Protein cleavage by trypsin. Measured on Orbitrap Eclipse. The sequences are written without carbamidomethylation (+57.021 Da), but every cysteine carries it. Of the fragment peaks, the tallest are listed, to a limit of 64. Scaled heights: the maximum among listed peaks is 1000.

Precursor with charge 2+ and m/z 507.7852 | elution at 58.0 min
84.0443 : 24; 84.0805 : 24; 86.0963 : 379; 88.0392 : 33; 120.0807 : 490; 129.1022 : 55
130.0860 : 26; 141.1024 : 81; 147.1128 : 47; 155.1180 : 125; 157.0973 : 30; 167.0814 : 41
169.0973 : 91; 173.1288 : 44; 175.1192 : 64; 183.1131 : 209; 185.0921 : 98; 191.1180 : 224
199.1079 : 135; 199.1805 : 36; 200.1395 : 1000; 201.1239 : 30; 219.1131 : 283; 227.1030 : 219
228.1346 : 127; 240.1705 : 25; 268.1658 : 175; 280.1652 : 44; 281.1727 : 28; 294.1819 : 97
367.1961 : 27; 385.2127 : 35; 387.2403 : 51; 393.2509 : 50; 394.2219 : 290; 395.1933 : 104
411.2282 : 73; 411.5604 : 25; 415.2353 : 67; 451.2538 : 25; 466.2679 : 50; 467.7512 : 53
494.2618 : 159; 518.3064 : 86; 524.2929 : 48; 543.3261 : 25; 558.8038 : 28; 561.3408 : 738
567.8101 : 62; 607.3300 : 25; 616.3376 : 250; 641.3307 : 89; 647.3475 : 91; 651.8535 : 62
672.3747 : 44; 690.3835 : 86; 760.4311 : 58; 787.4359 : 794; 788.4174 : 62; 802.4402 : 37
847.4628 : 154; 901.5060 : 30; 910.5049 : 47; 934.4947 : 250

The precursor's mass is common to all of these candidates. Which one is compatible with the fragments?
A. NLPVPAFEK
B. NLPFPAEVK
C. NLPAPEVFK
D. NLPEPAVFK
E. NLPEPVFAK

Choice D (NLPEPAVFK).

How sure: confident
Annotated peaks: 84.0443 (E-18 immonium); 84.0805 (K-17 immonium); 86.0963 (L/I immonium); 120.0807 (F immonium); 129.1022 (y1-18); 130.0860 (y1-17); 141.1024 (internal-PA-28); 147.1128 (y1); 169.0973 (internal-PA); 199.1079 (internal-PE-28); 200.1395 (a2); 227.1030 (internal-PE); 228.1346 (b2); 268.1658 (internal-PAV); 281.1727 (y5^2+); 294.1819 (y2); 385.2127 (y7-18^2+); 393.2509 (y3); 394.2219 (y7^2+); 395.1933 (internal-PEPA); 415.2353 (internal-PAVF); 494.2618 (internal-PEPAV); 561.3408 (y5); 641.3307 (internal-PEPAVF); 672.3747 (y6-18); 690.3835 (y6); 787.4359 (y7)
Probably mixed in: FAAPSLSSLESQKR, charge 3, m/z 507.61; its peaks: 175.1192 (y1); 219.1131 (b2); 518.3064 (y4); 647.3475 (y5); 760.4311 (y6); 847.4628 (y7); 934.4947 (y8)